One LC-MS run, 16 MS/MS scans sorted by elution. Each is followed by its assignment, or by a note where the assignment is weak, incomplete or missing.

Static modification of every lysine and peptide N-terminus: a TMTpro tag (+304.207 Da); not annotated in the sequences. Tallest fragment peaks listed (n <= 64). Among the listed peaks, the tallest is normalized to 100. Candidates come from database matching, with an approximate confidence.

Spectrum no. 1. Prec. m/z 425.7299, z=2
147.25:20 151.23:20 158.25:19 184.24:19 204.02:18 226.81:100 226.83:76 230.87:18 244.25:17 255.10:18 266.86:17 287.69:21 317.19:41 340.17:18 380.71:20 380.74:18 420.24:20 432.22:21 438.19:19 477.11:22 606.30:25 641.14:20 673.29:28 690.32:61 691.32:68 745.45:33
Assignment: unknown
Precursor neutral mass: 849.445 Da

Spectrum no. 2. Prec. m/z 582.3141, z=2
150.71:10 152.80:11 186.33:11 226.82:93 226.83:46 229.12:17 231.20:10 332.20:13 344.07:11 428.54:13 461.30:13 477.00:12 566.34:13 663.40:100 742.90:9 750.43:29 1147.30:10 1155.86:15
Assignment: unidentified
Precursor neutral mass: 1162.614 Da

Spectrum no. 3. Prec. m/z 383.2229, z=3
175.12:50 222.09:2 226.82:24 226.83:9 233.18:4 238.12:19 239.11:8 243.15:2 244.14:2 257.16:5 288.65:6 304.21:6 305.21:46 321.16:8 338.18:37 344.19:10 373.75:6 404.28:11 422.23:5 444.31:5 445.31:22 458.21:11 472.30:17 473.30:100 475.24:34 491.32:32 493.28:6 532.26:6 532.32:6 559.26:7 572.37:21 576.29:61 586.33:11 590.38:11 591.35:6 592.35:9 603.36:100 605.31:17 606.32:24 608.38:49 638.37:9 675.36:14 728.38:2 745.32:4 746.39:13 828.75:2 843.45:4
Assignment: unknown
Precursor neutral mass: 1146.647 Da

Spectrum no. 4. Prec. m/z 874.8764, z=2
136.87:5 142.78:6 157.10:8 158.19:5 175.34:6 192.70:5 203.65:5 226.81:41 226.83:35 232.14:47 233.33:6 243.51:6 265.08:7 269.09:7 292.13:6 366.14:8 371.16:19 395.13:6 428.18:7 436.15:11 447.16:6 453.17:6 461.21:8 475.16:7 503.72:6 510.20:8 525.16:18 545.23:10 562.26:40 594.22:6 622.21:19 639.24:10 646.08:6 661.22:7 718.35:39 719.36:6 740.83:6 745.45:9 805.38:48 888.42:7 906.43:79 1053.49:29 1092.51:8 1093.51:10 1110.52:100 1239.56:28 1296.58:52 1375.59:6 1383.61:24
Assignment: none found
Precursor neutral mass: 1747.738 Da

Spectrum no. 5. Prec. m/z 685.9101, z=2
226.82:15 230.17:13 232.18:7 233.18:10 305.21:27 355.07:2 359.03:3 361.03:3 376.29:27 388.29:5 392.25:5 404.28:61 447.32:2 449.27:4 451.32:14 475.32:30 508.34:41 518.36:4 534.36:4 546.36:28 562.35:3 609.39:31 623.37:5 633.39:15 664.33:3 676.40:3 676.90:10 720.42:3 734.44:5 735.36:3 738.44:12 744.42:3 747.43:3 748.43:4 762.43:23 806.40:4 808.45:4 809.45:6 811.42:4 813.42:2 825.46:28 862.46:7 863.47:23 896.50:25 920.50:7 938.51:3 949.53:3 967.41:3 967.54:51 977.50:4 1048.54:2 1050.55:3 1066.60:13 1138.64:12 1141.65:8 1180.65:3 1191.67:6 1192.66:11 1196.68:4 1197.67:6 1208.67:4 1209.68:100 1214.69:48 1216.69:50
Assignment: VAASETGK, probability 99%
Modifications: only the fixed ones
Intensity explained: 54%
Precursor neutral mass: 1369.806 Da
Fragment ions: {"404.28": "b1", "967.54": "y7", "508.34": "y2", "609.39": "y3", "475.32": "b2", "546.36": "b3", "825.46": "y5", "305.21": "cleaved tag", "376.29": "a1", "896.50": "y6", "863.47": "b6", "762.43": "b5", "633.39": "b4", "451.32": "y1", "738.44": "y4", "676.90": "parent-H2O 2+", "920.50": "b7", "734.44": "a5", "518.36": "a3", "744.42": "b5-H2O", "720.42": "y4-H2O", "949.53": "y7-H2O", "447.32": "a2"}
Likely interfering peptide: SGIGGADGK (2+), giving b2 449.27, b3 562.35, y3 623.37, b5 676.40, b6 747.43, y6 808.45, b7 862.46

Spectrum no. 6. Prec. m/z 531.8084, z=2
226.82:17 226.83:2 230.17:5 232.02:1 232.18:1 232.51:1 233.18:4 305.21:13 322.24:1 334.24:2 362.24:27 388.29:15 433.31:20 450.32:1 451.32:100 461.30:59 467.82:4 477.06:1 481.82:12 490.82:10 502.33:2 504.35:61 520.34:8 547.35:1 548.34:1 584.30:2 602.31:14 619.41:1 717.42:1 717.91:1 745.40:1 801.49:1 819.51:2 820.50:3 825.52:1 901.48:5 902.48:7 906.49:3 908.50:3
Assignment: none found
Precursor neutral mass: 1061.602 Da

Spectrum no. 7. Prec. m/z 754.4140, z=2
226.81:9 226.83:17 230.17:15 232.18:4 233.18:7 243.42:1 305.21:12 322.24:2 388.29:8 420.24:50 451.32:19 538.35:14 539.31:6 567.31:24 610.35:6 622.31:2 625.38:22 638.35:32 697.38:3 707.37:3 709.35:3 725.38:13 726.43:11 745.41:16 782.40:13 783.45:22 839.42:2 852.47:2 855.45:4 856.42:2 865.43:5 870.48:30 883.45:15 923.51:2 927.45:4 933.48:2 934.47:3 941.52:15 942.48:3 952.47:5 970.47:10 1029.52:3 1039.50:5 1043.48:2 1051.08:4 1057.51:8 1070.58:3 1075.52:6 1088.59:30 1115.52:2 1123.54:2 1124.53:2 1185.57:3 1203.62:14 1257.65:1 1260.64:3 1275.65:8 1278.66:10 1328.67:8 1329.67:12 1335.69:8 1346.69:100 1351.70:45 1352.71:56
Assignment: DFASGTSSK, probability 99%
Modifications: only the fixed ones
Intensity explained: 52%
Precursor neutral mass: 1506.813 Da
Fragment ions: {"420.24": "b1", "638.35": "b3", "870.48": "y6", "1088.59": "y8", "567.31": "b2", "625.38": "y3", "783.45": "y5", "451.32": "y1", "745.41": "parent-H2O 2+", "941.52": "y7", "883.45": "b6", "538.35": "y2", "782.40": "b5", "725.38": "b4", "305.21": "cleaved tag", "726.43": "y4", "970.47": "b7", "1057.51": "b8", "610.35": "a3", "539.31": "a2", "865.43": "b6-H2O", "952.47": "b7-H2O", "1039.50": "b8-H2O", "855.45": "a6", "697.38": "a4", "1029.52": "a8", "707.37": "b4-H2O", "1070.58": "y8-H2O", "942.48": "a7", "852.47": "y6-H2O", "923.51": "y7-H2O"}

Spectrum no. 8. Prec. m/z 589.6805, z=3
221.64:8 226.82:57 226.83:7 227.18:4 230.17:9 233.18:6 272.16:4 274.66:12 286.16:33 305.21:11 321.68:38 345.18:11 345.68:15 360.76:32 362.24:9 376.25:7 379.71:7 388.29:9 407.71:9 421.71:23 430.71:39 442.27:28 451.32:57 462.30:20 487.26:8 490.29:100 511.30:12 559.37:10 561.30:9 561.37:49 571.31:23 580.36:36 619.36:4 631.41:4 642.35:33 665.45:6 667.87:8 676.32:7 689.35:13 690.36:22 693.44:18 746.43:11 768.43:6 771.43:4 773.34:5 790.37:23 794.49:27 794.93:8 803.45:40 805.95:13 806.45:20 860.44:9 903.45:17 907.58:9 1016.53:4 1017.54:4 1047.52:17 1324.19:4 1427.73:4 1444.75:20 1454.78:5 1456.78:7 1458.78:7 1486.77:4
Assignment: LNVDEGDLRK, probability 90%
Modifications: only the fixed ones
Intensity explained: 13%
Precursor neutral mass: 1766.020 Da
Fragment ions: {"451.32": "y1", "360.76": "y3 2+", "1047.52": "b7", "511.30": "y6 2+", "305.21": "cleaved tag", "746.43": "b4", "631.41": "b3"}

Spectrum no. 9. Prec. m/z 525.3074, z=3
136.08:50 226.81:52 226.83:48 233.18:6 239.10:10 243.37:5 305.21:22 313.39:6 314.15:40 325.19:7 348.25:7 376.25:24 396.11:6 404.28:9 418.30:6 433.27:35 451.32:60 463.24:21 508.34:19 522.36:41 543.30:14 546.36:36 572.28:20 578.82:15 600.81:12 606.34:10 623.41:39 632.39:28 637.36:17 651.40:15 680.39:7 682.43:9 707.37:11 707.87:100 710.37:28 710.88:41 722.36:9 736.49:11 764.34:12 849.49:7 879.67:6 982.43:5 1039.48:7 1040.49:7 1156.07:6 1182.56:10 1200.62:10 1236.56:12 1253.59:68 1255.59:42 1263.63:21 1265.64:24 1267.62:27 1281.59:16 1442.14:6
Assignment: not identified
Precursor neutral mass: 1572.900 Da

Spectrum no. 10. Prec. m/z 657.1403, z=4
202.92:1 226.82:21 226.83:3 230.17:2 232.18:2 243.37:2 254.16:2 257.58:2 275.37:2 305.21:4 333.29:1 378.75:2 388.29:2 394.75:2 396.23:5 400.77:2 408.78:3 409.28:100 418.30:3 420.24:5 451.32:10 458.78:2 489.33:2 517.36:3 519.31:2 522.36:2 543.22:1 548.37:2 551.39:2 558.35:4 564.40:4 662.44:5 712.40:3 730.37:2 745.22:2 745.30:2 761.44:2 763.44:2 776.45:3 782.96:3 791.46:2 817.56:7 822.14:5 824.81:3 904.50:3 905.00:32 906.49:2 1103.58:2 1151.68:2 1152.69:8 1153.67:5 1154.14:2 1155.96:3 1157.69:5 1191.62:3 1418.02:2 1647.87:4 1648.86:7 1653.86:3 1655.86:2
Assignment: DVVSAQKLDEDPRLK, probability 99%
Modifications: only the fixed ones
Intensity explained: 54%
Precursor neutral mass: 2624.532 Da
Fragment ions: {"409.28": "y4 2+", "905.00": "b11 2+", "451.32": "y1", "817.56": "y4", "420.24": "b1", "564.40": "y2", "305.21": "cleaved tag", "776.45": "b5", "782.96": "b9 2+", "400.77": "y4-NH3 2+", "519.31": "b2", "254.16": "int. PR"}

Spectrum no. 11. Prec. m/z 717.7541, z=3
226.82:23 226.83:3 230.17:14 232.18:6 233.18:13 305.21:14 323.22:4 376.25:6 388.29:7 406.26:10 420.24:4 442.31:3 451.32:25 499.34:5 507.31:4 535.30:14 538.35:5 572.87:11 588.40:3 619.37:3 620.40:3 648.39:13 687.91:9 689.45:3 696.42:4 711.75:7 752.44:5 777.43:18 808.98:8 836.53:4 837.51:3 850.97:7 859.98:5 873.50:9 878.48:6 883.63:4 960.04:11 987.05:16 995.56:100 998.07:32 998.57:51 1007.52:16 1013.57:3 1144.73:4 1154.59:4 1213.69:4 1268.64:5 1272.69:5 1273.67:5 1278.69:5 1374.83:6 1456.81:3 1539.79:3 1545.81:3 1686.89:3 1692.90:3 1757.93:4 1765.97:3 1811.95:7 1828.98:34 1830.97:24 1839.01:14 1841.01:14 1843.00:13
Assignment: TELETEFNKK, probability 99%
Modifications: only the fixed ones
Intensity explained: 31%
Precursor neutral mass: 2150.240 Da
Fragment ions: {"451.32": "y1", "777.43": "b4", "1007.52": "b6", "535.30": "b2", "305.21": "cleaved tag", "648.39": "b3", "572.87": "y4 2+", "406.26": "b1", "873.50": "y9 2+", "687.91": "y6 2+", "808.98": "y8 2+", "711.75": "parent-H2O 3+", "850.97": "b9 2+", "1374.83": "y6", "878.48": "b5", "1268.64": "b8", "499.34": "y3 2+", "752.44": "y7 2+", "883.63": "y2", "1144.73": "y4", "1154.59": "b7", "507.31": "a2", "442.31": "y2 2+", "620.40": "a3"}

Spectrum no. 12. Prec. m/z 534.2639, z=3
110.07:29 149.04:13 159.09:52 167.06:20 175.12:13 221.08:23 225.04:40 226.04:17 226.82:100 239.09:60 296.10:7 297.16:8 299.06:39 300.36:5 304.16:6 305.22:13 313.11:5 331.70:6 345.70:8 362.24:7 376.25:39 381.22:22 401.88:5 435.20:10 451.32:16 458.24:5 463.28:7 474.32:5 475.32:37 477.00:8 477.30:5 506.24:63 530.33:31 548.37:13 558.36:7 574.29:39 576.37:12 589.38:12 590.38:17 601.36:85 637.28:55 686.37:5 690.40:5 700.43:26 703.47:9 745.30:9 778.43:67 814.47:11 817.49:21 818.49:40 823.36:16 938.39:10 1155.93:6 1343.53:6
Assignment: AVTSDWMAMER, probability 99%
Modifications: only the fixed ones
Intensity explained: 35%
Precursor neutral mass: 1599.770 Da
Fragment ions: {"778.43": "b5", "506.24": "y4", "637.28": "y5", "159.09": "immonium W", "376.25": "b1", "475.32": "b2", "823.36": "y6", "175.12": "y1", "548.37": "a3", "305.22": "cleaved tag", "576.37": "b3", "938.39": "y7", "435.20": "y3", "558.36": "b3-H2O", "304.16": "y2"}

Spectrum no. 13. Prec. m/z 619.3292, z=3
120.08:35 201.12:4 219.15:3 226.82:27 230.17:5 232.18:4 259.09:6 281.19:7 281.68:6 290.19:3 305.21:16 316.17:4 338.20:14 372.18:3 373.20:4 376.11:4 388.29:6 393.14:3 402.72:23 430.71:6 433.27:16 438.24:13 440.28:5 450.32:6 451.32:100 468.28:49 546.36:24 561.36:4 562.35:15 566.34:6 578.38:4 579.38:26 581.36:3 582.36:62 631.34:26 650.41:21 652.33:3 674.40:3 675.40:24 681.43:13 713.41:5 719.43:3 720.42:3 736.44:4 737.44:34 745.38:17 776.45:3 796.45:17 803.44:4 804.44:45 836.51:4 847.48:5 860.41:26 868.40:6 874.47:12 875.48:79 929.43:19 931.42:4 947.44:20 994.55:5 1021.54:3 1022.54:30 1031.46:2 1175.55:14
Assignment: YYNDSLDVMK, probability 99%
Modifications: only the fixed ones
Intensity explained: 40%
Precursor neutral mass: 1854.966 Da
Fragment ions: {"451.32": "y1", "582.36": "y2", "468.28": "b1", "860.41": "b4", "631.34": "b2", "947.44": "b5", "929.43": "b5-H2O", "745.38": "b3", "796.45": "y4", "305.21": "cleaved tag", "1175.55": "b7", "681.43": "y3", "440.28": "a1", "393.14": "int. YND"}
Likely interfering peptide: QLEEAFVSAQK (3+), giving b2 546.36, y2 579.38, y3 650.41, b3 675.40, y4 737.44, b4 804.44, y5 836.51, b5 875.48, b6 1022.54

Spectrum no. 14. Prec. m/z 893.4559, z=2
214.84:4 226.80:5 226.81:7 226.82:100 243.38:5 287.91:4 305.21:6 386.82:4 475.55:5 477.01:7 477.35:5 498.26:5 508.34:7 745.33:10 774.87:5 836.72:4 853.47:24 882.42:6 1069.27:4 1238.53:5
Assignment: none found
Precursor neutral mass: 1784.897 Da

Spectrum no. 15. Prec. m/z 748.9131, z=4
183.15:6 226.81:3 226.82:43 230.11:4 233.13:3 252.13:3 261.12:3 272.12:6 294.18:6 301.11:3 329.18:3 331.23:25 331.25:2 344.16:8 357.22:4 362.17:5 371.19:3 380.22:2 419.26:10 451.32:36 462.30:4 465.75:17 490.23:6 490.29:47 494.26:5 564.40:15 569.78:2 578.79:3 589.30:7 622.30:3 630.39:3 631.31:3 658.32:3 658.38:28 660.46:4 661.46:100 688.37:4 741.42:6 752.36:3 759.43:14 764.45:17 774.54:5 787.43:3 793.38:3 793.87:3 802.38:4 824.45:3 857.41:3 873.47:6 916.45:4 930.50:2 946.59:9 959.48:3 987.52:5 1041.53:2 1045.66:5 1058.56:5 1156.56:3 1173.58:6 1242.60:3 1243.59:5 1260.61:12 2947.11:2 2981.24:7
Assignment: NAPATNGGADSPYTQVVVGDIPLK, probability 99%
Modifications: only the fixed ones
Intensity explained: 72%
Precursor neutral mass: 2991.623 Da
Fragment ions: {"661.46": "y3", "490.29": "b2", "451.32": "y1", "658.38": "b4", "331.23": "y3 2+", "564.40": "y2", "759.43": "b5", "1260.61": "b11", "419.26": "b1", "946.59": "y6", "344.16": "int. PYT-H2O", "589.30": "int. PYTQV", "873.47": "b6", "1173.58": "b10", "490.23": "int. PYTQ", "272.12": "int. VGD", "741.42": "b5-H2O", "1058.56": "b9", "774.54": "y4", "987.52": "b8", "362.17": "int. PYT", "1243.59": "b11-NH3", "1045.66": "y7", "462.30": "a2", "230.11": "int. TQ", "688.37": "int. PYTQVV", "261.12": "int. PY", "371.19": "int. VVGD", "630.39": "a4", "233.13": "int. PY-CO", "1242.60": "b11-H2O", "329.18": "int. TQV", "301.11": "int. GGAD", "1156.56": "b10-NH3", "930.50": "b7", "1041.53": "b9-NH3"}

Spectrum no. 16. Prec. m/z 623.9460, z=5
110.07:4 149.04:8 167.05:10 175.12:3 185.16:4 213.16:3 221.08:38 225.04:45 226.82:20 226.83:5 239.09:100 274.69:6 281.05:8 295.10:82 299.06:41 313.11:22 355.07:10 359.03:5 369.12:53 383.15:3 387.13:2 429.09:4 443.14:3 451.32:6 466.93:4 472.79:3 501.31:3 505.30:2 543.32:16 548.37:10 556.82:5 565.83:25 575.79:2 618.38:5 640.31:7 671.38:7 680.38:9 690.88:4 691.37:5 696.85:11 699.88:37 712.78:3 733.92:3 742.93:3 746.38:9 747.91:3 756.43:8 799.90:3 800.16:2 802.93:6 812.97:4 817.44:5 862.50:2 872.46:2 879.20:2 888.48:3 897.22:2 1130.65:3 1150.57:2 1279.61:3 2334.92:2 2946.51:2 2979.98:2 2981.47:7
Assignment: RQEILGEPNGILVIEDFAHHPTAVR, probability 99%
Modifications: only the fixed ones
Intensity explained: 26%
Precursor neutral mass: 3114.694 Da
Fragment ions: {"699.88": "b10 2+", "565.83": "b7 2+", "543.32": "y5", "696.85": "y12 2+", "680.38": "y6", "746.38": "y13 2+", "756.43": "b11 2+", "671.38": "b9 2+", "640.31": "y11 2+", "802.93": "y14 2+", "556.82": "b7-H2O 2+", "691.37": "b10-NH3 2+", "817.44": "y7", "690.88": "b10-H2O 2+", "812.97": "b12 2+", "110.07": "immonium H", "1130.65": "b7", "175.12": "y1", "1279.61": "y11", "501.31": "b6 2+", "472.79": "b5 2+", "888.48": "y8", "747.91": "b11-NH3 2+", "575.79": "y10 2+", "1150.57": "y10", "862.50": "b13 2+"}

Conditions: Sampled organism(s): Bdellovibrio bacteriovorus HD100. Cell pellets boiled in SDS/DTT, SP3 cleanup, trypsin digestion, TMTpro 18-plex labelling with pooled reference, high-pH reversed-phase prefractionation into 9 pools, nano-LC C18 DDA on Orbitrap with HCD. Conditions of this sample: strain: HD100 and K-12 MG1655; material: cell pellet; genotype: wild type; medium: Ca/HEPES buffer. Digestion: trypsin. MS/MS acquired on Orbitrap Fusion Lumos.